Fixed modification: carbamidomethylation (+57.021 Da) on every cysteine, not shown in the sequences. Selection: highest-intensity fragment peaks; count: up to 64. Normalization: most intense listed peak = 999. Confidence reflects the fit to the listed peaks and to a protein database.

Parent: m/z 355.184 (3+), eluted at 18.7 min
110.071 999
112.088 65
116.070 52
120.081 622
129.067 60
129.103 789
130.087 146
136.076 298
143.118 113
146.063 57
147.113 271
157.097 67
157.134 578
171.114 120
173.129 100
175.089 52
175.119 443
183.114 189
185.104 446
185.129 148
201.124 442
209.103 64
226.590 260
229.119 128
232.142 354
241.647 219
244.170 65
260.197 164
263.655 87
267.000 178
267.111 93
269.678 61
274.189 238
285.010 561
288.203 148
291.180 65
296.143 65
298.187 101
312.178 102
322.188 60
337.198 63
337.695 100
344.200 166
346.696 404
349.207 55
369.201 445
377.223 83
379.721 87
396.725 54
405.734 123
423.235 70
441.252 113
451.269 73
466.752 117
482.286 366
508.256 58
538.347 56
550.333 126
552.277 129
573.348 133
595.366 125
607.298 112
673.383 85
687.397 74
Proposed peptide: MSSAHVYLR (99%)
Modified residues: none; Chemical formula: C46H74N14O13S; Monoisotopic mass: 1062.5280 Da; Explained intensity: 22%; Stretches of unproven order: none
Explained peaks:
175.119  y1
288.203  y2
451.269  y3
550.333  y4
687.397  y5
344.200  y5 2+
379.721  y6 2+
423.235  y7 2+
466.752  y8 2+
110.071  H immonium
112.088  R-NH3 immonium
136.076  Y immonium

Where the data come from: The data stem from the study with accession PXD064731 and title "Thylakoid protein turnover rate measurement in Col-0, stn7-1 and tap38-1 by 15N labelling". Sample species: Arabidopsis thaliana. The sample: strain: Col-0; genotype: wild type; treatment: 15N metabolic labelling. Proteins were cut into peptides with trypsin. Instrument used: Orbitrap Exploris 240. Fragmentation used: HCD.